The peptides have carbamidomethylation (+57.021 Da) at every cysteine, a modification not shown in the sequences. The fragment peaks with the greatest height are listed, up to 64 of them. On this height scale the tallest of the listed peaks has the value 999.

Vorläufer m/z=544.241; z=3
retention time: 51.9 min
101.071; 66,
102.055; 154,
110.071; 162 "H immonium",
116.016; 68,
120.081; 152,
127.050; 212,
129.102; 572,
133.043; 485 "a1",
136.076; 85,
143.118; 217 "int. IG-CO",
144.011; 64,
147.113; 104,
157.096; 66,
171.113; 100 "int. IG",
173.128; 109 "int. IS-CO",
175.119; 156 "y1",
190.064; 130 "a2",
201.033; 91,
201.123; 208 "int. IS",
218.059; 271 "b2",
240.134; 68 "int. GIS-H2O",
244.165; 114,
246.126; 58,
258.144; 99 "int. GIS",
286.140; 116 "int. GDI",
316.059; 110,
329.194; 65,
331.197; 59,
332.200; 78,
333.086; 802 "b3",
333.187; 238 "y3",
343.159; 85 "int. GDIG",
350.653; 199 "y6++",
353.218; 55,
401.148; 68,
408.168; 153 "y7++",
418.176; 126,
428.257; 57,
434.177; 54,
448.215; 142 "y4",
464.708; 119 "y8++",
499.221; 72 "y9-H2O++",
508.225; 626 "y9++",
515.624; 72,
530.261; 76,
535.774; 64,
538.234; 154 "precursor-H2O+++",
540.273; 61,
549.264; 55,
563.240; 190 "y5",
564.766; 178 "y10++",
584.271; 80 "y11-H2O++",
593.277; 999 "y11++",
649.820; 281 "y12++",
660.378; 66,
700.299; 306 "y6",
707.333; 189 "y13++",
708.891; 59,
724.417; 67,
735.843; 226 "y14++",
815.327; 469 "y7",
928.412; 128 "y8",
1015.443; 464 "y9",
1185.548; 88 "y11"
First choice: CGDIGISIDHDDGTR
Match probability: 0.99
Explained intensity: 73%
Bonds covered: 13 of 14
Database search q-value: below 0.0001
Measured neutral mass: 1629.701 Da

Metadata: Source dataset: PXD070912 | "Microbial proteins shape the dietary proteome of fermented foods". Peptides were generated by digestion with trypsin. Spectra were acquired by HCD fragmentation; the instrument was Orbitrap Exploris 480.